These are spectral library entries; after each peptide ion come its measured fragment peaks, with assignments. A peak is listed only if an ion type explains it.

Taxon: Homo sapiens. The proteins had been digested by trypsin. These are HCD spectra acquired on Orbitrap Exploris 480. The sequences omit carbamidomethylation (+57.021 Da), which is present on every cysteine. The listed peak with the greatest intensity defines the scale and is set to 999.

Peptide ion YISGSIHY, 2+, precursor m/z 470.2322
110.0711 | 304 imm(H)
136.0755 | 999 imm(Y)
145.0608 | 19 int(SG)
173.1281 | 174 int(IS-CO)
201.1227 | 116 int(IS)
232.0924 | 40 int(SGS)
249.1594 | 530 a2
277.1553 | 46 b2
301.1300 | 57 y2-H2O
319.1400 | 381 y2
432.2208 | 20 y3
519.2545 | 23 y4
576.2724 | 26 y5
645.2980 | 25 y6-H2O
663.3093 | 232 y6
776.3942 | 35 y7
Estimated confidence: 99%

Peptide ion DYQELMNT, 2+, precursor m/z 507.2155
120.0655 | 334 y1
136.0755 | 391 imm(Y)
215.1404 | 56 int(EL-CO)
216.0977 | 345 y2-H2O
217.0814 | 341 y2-NH3
230.1125 | 46 int(QE-CO)
234.1099 | 81 y2
243.1339 | 78 int(EL)
246.0898 | 60 int(MN)
251.1021 | 999 a2
258.1095 | 242 int(QE)
279.0975 | 110 b2
292.1293 | 53 int(YQ)
347.1414 | 71 y3-H2O
348.1238 | 90 y3-NH3
371.1923 | 142 int(QEL)
407.1564 | 214 b3
536.1954 | 267 b4
649.2820 | 56 b5
Estimated confidence: 99%